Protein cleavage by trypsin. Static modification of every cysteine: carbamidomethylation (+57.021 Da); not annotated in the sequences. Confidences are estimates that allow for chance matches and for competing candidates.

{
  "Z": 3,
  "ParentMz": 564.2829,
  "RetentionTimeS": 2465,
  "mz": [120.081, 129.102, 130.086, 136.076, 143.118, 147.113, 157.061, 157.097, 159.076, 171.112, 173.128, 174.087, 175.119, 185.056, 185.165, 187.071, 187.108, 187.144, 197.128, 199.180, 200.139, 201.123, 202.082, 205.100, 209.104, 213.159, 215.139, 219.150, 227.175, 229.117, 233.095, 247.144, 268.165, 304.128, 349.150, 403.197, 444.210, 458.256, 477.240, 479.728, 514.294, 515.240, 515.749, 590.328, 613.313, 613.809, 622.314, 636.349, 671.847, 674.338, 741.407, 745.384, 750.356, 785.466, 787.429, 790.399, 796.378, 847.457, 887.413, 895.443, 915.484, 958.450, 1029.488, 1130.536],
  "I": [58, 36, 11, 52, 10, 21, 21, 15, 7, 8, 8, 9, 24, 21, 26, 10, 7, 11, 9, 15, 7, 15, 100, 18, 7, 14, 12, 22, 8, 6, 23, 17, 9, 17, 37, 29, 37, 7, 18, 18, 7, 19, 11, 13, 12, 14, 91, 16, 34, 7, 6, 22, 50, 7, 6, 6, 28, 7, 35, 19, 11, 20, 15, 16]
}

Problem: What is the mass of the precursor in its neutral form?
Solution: Using (m/z − 1.00728) × 3, the mass is 1689.827 Da.

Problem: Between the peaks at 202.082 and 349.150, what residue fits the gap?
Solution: A difference of 147.068 is observed; it matches phenylalanine (F), residue mass 147.068.

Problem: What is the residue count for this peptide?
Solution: 15 residues long.

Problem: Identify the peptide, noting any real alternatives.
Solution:
1) SNFVLTAAHCISNTR (99%)

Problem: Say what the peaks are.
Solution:
202.082	b2
622.314	y11++
120.081	imm(F)
750.356	y6
349.150	b3
444.210	y7++
887.413	y7
671.847	y12++
185.165	int. VL-CO
175.119	y1
745.384	y13++
219.150	int. FV-CO
185.056	b2-NH3
958.450	y8
479.728	y8++
477.240	y4
247.144	int. FV
1130.536	y10
1029.488	y9
201.123	int. IS
213.159	int. VL
590.328	y5
613.313	y11-H2O++
215.139	int. LT
187.144	int. LT-CO
174.087	a2
197.128	int. LT-H2O
173.128	int. IS-CO
209.104	int. AH

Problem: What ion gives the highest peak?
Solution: m/z 202.082 is labelled b2, which refers to the first 2 residues (SN), charge 1+.

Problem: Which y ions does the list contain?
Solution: y1, y4, y5, y6, y7, y8, y9, y10, y11, y12 and y13.

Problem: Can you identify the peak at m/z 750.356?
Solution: The peak at m/z 750.356 is y6: the last 6 residues (CISNTR), charge 1+.